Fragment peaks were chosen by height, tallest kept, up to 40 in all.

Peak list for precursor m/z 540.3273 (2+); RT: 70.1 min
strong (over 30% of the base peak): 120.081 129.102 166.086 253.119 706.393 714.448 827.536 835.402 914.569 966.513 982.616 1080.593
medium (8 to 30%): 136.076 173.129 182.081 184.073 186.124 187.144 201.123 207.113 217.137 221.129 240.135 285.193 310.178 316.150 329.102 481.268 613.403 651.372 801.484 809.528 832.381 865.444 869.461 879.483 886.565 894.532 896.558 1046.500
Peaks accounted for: y1+ +F 166.086, y2+ +S 253.119, y8+ 894.532, b2+ +GK 186.124, b3+ +V 285.193, b6+ +KSL 613.403, b7+ +T 714.448, b8+ +I 827.536, b9+ +S 914.569, b8-H2O+ 809.528, b9-H2O+ 896.558, Imm-F 120.081
Sequences that fit:
1. GKVKSLTISF - secure, 99%
Mods: none; Elemental formula: C50H86N12O14; Theoretical neutral mass: 1078.6386 Da; Precursor mass error: +1.3 ppm; Intensity explained: 40%; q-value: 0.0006; Species: Homo sapiens
Another precursor seems to contribute: LSDIVIEKY (2+, m/z 540.30): y1+ 182.081, b2+ 201.123, y2+ 310.178, b3+ 316.150, y5+ 651.372, y7+ 879.483, y8+ 966.513

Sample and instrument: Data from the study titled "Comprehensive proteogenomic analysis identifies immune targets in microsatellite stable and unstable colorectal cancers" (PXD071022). The sample was sourced from Homo sapiens. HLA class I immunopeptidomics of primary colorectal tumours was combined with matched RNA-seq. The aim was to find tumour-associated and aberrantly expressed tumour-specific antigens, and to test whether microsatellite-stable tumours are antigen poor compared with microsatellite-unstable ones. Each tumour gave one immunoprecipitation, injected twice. Experimental condition: material: primary tumor tissue (colon); clinical group: colorectal adenocarcinoma; extract: HLA class I peptides (W6/32 immunoprecipitation). The peptides were measured without protease digestion. The mass spectrometer was Orbitrap Ascend.